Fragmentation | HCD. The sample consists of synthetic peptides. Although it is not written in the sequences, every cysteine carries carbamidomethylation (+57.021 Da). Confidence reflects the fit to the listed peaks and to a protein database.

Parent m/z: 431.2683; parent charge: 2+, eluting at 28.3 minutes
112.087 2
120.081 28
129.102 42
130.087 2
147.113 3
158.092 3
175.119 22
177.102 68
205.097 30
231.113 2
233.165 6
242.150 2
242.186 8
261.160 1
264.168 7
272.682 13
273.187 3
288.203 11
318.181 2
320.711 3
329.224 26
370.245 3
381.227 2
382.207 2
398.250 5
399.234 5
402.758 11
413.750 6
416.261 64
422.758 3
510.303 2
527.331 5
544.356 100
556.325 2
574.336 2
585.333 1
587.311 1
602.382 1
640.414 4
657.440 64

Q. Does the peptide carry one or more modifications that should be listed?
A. Nope.

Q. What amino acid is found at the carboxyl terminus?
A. Residue: arginine (R).

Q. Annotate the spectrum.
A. [(112.09, "Imm-R-NH3"), (120.08, "Imm-F"), (158.09, "y1-NH3"), (175.12, "y1"), (177.10, "a2"), (205.10, "b2"), (233.17, "internal FL-CO"), (242.15, "internal QL"), (242.19, "internal LK"), (261.16, "internal FL"), (264.17, "y4-NH3++"), (272.68, "y4++"), (288.20, "y2"), (318.18, "b3"), (320.71, "y5-NH3++"), (329.22, "y5++"), (370.25, "internal LKQ"), (398.25, "y3-H2O"), (399.23, "y3-NH3"), (402.76, "y6++"), (416.26, "y3"), (422.76, "prec-NH3++"), (527.33, "y4-NH3"), (544.36, "y4"), (556.33, "b5-H2O"), (574.34, "b5"), (640.41, "y5-NH3"), (657.44, "y5")]

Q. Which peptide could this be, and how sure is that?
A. GFLKQLR
Est. probability: 99%

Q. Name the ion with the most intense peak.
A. The peak at m/z 544.356 comes from y4, that is, the last 4 residues (KQLR), charge 1+.